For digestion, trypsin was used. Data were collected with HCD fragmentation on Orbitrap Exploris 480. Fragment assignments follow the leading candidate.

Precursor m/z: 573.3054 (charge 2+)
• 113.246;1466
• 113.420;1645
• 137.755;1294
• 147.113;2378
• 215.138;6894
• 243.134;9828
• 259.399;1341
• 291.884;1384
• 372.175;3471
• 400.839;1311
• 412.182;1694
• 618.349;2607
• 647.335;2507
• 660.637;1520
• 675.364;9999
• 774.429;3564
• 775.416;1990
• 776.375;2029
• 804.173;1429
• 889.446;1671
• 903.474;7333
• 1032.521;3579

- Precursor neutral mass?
  Mass (neutral) 1144.596 Da, computed as (m/z − 1.00728) × 2.

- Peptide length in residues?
  Number of residues: 11.

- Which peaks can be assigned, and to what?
  147.11 y1, 618.35 y6, 675.36 y7, 774.43 y8, 903.47 y9, 1032.52 y10, 243.13 b2, 372.18 b3, 215.14 a2

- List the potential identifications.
  IEEVGGSVEVK
Estimated probability: 99%

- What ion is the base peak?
  That peak, m/z 675.364, is y7: the last 7 residues (GGSVEVK), charge 1+.